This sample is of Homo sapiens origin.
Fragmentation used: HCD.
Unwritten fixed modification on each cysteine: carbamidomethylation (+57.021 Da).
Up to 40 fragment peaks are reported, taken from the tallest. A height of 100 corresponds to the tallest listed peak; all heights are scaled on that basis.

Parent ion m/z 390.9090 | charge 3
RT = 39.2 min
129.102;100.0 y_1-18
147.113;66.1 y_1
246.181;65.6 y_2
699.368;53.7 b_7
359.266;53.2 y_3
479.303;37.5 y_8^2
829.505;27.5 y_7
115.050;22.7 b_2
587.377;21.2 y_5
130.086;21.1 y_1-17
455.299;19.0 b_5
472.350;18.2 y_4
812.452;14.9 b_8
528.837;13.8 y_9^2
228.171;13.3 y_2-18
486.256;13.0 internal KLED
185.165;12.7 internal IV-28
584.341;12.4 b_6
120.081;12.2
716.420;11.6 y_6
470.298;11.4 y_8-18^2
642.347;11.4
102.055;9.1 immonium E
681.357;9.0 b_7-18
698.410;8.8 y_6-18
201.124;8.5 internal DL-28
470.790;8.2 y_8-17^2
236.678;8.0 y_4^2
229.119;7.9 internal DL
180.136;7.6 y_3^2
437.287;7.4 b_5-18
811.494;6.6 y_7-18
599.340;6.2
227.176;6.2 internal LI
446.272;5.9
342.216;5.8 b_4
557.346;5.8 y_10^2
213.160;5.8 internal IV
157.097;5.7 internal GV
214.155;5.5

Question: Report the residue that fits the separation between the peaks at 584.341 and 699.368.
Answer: The gap comes to 115.027. The residue that fits is aspartate (D), residue mass 115.027.

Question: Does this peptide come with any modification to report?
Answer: The answer is no.

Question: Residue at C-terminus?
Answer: K, lysine.

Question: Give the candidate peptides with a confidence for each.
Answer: GGVKLEDLIVK (confidence 0.99)

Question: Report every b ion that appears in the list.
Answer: b2, b4, b5, b6, b7 and b8.

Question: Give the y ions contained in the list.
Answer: y1, y2, y3, y4, y5, y6, y7, y8, y9 and y10.